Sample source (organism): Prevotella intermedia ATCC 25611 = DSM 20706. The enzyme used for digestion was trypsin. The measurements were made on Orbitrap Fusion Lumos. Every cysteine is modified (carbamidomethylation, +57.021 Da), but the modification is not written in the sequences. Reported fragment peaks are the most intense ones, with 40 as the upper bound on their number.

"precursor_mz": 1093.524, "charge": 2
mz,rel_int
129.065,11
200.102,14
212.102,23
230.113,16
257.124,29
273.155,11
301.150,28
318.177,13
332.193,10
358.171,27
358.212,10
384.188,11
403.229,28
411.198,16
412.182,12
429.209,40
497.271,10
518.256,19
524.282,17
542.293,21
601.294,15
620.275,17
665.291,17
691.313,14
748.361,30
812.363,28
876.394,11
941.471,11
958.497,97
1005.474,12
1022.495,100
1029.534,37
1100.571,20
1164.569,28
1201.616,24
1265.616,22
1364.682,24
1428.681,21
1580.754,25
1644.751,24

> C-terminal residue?
The residue is lysine (K).

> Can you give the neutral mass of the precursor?
A neutral mass of 2185.033 Da follows from (m/z − 1.00728) × 2.

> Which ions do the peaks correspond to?
y(3) +NAK (332.193) | y(4) +A (403.229) | y(5) +D (518.256) | y(6) +M[+15.9949] (665.291) | y(7) +F (812.363) | y(12) (1265.616) | y(13) +Y (1428.681) | y(15) +SE (1644.751) | b(3) +ATG (230.113) | b(4) +A (301.150) | b(5) +Q (429.209) | b(6) +I (542.293) | y(6)-64 (601.294) | y(7)-64 (748.361) | y(9)-64 (958.497) | y(9)-17 (1005.474) | y(10)-64 (1029.534) | y(11)-64 (1100.571) | y(12)-64 (1201.616) | y(13)-64 (1364.682) | y(15)-64 (1580.754) | b(3)-18 (212.102) | b(5)-18 (411.198) | b(5)-17 (412.182) | b(6)-18 (524.282) | a(4) (273.155) | internal GA (129.065) | internal AQ (200.102) | internal GAQ (257.124) | internal TGAQ (358.171) | internal PIF (358.212) | internal PIFM[+15.9949]D (620.275) | internal PIFM[+15.9949]DA (691.313)

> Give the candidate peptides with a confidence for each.
ATGAQISEYTAAPIFM[+15.9949]DANAK
Chance of being right: 0.99

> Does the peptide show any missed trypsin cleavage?
None.

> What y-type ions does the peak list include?
y3, y4, y5, y6, y7, y12, y13 and y15.

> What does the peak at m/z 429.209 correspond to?
The peak at m/z 429.209 is the ion b(5), which here means the first 5 residues (ATGAQ), charge 1+.